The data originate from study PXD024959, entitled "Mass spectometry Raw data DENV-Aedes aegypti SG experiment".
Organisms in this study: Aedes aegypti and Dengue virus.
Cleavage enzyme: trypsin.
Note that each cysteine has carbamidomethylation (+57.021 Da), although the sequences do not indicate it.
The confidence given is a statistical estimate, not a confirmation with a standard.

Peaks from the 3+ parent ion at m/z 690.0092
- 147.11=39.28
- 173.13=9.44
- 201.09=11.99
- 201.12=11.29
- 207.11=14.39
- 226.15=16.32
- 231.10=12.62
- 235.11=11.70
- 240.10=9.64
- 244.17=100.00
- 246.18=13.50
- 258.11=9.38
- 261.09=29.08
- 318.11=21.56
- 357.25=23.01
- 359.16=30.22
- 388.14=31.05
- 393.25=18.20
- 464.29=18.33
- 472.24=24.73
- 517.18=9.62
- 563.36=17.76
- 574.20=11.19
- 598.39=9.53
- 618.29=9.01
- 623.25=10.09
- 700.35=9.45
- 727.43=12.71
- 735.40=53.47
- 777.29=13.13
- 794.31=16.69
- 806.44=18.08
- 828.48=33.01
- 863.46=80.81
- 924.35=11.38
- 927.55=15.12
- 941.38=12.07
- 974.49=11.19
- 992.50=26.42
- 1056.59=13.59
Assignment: YAECVGNFAEVTEQIIPK
How sure: 0.99
Elemental formula: C92H142N22O30S; Calculated monoisotopic mass: 2066.9983 Da; Bonds covered: 12 of 17; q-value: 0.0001; Residues whose order the peaks leave open: Y1-A2, E3-V5, G6-N7, Q14-I15
Interpreted peaks:
- 147.11=39.28 "y1"
- 173.13=9.44 "int. VT-CO"
- 201.09=11.99 "int. AE"
- 201.12=11.29 "int. VT"
- 207.11=14.39 "a2"
- 226.15=16.32 "y2-H2O"
- 231.10=12.62 "int. TE"
- 235.11=11.70 "b2"
- 240.10=9.64 "int. EQ-H2O"
- 244.17=100.00 "y2"
- 246.18=13.50 "unassigned"
- 258.11=9.38 "int. EQ"
- 261.09=29.08 "unassigned"
- 318.11=21.56 "unassigned"
- 357.25=23.01 "y3"
- 359.16=30.22 "int. TEQ"
- 388.14=31.05 "unassigned"
- 393.25=18.20 "unassigned"
- 464.29=18.33 "unassigned"
- 472.24=24.73 "int. TEQI"
- 517.18=9.62 "unassigned"
- 563.36=17.76 "unassigned"
- 574.20=11.19 "unassigned"
- 598.39=9.53 "y5"
- 618.29=9.01 "unassigned"
- 623.25=10.09 "b5"
- 700.35=9.45 "unassigned"
- 727.43=12.71 "y6"
- 735.40=53.47 "unassigned"
- 777.29=13.13 "b7-NH3"
- 794.31=16.69 "b7"
- 806.44=18.08 "unassigned"
- 828.48=33.01 "y7"
- 863.46=80.81 "unassigned"
- 924.35=11.38 "b8-NH3"
- 927.55=15.12 "y8"
- 941.38=12.07 "b8"
- 974.49=11.19 "unassigned"
- 992.50=26.42 "unassigned"
- 1056.59=13.59 "y9"